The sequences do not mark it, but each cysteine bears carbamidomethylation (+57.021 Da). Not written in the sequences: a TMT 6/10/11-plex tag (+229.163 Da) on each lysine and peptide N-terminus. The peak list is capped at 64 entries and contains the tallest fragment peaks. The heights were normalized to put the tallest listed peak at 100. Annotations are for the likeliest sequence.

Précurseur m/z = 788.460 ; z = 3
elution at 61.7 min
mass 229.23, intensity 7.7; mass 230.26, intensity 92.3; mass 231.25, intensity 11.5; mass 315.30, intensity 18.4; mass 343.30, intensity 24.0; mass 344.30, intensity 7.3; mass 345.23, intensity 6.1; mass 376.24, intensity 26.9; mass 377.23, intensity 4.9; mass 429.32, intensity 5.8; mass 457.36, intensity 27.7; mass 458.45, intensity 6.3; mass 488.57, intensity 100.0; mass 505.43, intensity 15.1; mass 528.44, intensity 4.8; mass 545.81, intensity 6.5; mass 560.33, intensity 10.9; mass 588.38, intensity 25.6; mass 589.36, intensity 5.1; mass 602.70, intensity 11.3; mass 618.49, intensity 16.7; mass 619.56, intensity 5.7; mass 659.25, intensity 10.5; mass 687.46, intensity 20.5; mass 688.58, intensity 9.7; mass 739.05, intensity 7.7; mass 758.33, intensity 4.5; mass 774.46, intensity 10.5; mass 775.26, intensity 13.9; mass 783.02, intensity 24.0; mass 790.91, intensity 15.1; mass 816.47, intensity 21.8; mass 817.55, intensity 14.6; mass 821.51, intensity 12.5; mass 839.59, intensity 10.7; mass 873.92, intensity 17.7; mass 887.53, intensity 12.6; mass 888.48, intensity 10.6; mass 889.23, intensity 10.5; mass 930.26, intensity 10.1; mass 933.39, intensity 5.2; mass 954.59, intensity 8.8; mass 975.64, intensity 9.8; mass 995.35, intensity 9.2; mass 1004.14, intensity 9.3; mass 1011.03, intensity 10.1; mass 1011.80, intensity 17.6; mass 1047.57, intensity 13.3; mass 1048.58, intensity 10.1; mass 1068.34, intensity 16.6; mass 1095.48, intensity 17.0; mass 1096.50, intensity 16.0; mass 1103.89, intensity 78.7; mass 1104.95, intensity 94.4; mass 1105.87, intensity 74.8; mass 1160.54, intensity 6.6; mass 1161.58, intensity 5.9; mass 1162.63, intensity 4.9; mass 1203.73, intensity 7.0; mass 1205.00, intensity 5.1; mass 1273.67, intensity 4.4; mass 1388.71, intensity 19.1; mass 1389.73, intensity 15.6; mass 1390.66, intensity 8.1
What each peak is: 376.24 y1, 505.43 y2, 618.49 y3, 975.64 y4, 488.57 y4++, 545.81 y5++, 1203.73 y6, 602.70 y6++, 659.25 y7++, 739.05 y8++, 774.46 y9++, 1011.03 y13++, 343.30 b1, 457.36 b2, 229.23 b2++, 588.38 b3, 687.46 b4, 816.47 b5, 887.53 b6, 1047.57 b7, 1160.54 b8, 1273.67 b9, 1388.71 b10, 873.92 b11++, 930.26 b12++, 315.30 a1, 429.32 a2, 377.23 y1 M+1, 458.45 b2 M+1, 589.36 b3 M+1, 619.56 y3 M+1, 688.58 b4 M+1, 817.55 b5 M+1, 1048.58 b7 M+1, 1161.58 b8 M+1, 1389.73 b10 M+1
Interpretation: LNMVEACLLDKLEK
Conf.: 99%
Calculated monoisotopic mass: 2362.3573 Da
Explained intensity: 48%
Bond coverage: 13 of 13
From protein: Gamma-interferon-inducible lysosomal thiol reductase (Ifi30, Q9ESY9)
Position in protein: 123-136
Organism: Mus musculus

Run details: Species: Mus musculus. Peptides were produced with trypsin as the protease. The peptides were measured on Orbitrap Eclipse. Low-resolution MS/MS; allow 0.5 m/z on fragment masses.